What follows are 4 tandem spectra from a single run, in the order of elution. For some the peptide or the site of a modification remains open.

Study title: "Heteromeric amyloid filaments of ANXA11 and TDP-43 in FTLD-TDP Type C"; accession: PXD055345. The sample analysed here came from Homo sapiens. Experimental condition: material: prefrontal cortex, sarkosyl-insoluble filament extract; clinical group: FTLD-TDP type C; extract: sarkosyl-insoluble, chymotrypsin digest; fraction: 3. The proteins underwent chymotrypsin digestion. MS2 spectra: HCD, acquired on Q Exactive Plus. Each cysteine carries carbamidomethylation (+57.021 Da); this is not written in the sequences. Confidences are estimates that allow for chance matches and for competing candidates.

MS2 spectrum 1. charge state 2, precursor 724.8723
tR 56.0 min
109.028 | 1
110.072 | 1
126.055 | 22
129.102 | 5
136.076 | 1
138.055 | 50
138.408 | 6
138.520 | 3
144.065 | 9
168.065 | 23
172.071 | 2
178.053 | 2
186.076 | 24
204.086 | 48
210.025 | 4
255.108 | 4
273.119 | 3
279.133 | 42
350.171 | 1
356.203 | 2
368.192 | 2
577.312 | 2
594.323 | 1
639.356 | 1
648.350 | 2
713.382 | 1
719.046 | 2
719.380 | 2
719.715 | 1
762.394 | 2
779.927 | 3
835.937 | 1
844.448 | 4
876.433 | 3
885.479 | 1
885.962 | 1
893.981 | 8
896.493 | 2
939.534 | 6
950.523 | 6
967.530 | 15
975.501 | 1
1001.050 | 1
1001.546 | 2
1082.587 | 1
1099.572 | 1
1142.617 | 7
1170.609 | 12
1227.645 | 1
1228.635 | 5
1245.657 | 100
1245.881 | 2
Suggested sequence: no confident match

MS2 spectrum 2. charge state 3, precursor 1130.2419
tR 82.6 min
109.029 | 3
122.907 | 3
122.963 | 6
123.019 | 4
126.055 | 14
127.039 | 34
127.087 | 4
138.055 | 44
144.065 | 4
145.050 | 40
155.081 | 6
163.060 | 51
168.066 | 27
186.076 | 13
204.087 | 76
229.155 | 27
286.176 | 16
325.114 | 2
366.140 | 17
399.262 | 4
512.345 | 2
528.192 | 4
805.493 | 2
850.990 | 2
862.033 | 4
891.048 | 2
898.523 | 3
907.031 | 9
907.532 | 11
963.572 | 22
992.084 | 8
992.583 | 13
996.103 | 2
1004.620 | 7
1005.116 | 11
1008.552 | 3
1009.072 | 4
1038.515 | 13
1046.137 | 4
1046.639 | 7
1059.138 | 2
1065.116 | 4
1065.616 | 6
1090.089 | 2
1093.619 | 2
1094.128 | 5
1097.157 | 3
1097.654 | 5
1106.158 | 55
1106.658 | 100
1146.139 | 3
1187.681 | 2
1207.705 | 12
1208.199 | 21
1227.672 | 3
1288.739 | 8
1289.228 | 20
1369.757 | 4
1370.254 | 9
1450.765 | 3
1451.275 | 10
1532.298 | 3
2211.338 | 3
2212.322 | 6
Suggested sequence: SKTVIGKARLNN(HexNAc2Hex6)ITIIGPL as its M+2 isotope
Certainty: 90%
Monoisotopic mass: 3385.6961 Da; Explained intensity: 59%; Order not shown by the fragments: S1-T14, P18-L19
Matched peaks: 127.087 is int GP-28; 138.055 is oxonium HexNAc fragment; 144.065 is oxonium HexNAc fragment; 155.081 is int GP; 168.066 is oxonium HexNAc-2H2O; 186.076 is oxonium HexNAc-H2O; 204.087 is oxonium HexNAc; 229.155 is y2; 286.176 is y3; 366.140 is oxonium HexHexNAc; 399.262 is y4; 512.345 is y5; 528.192 is oxonium Hex2HexNAc; 805.493 is b15^2+; 862.033 is b16^2+; 1004.620 is Y0^2+; 1005.116 is Y0^2+ 13C; 1106.158 is Y1^2+; 1106.658 is Y1^2+ 13C; 1207.705 is Y2^2+; 1208.199 is Y2^2+ 13C; 1369.757 is Y4^2+; 1370.254 is Y4^2+ 13C; 1450.765 is Y5^2+; 1451.275 is Y5^2+ 13C

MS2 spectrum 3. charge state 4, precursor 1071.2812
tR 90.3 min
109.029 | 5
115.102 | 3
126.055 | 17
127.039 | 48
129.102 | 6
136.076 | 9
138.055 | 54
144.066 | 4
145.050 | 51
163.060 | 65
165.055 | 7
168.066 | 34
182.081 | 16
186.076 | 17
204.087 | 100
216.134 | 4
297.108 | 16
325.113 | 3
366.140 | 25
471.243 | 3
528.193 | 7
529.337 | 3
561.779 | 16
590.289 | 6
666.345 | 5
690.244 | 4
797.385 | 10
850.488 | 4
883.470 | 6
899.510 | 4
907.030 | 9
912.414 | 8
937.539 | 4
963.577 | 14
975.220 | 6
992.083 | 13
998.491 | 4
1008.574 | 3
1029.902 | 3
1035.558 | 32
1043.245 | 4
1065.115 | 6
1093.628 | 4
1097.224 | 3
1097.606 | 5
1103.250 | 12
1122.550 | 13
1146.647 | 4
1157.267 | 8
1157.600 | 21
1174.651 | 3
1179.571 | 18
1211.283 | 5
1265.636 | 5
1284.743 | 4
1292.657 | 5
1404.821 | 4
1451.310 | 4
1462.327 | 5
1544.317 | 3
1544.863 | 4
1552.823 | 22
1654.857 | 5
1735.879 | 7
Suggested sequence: unknown

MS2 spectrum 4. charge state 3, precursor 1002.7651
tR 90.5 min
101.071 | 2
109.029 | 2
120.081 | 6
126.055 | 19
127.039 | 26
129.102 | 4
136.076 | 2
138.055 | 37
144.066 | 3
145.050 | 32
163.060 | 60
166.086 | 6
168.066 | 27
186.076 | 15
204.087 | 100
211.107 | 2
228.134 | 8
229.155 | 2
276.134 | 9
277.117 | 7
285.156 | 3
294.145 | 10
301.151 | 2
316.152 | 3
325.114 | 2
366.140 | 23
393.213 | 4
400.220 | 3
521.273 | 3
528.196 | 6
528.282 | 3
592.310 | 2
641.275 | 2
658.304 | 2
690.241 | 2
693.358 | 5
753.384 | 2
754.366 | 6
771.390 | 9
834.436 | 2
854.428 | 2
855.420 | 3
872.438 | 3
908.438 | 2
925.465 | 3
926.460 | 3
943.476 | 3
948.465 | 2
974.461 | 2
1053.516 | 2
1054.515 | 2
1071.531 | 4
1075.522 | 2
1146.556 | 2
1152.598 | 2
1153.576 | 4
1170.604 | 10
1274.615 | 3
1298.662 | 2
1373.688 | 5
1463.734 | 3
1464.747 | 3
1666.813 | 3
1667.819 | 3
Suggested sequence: SVEVEN(HexNAc2Hex7)ITAQVQF as its M+2 isotope
Certainty: 90%
Monoisotopic mass: 3003.2589 Da; Explained intensity: 66%; Order not shown by the fragments: S1-E3, V4-N6
Matched peaks: 101.071 is imm(Q); 120.081 is imm(F); 138.055 is oxonium HexNAc fragment; 144.066 is oxonium HexNAc fragment; 166.086 is y1; 168.066 is oxonium HexNAc-2H2O; 186.076 is oxonium HexNAc-H2O; 204.087 is oxonium HexNAc; 228.134 is int NI; 276.134 is y2-18; 277.117 is y2-17; 294.145 is y2; 301.151 is int TAQ; 316.152 is b3; 366.140 is oxonium HexHexNAc; 393.213 is y3; 400.220 is int NITA; 521.273 is y4; 528.196 is oxonium Hex2HexNAc; 592.310 is y5; 641.275 is b6-17; 658.304 is b6; 693.358 is y6; 753.384 is b7-18; 754.366 is b7-17; 771.390 is b7; 854.428 is b8-18; 872.438 is b8; 925.465 is b9-18; 943.476 is b9; 1053.516 is b10-18; 1054.515 is b10-17; 1071.531 is b10; 1152.598 is b11-18; 1153.576 is b11-17; 1170.604 is b11; 1298.662 is b12; 1463.734 is Y0; 1464.747 is Y0 13C; 1666.813 is Y1; 1667.819 is Y1 13C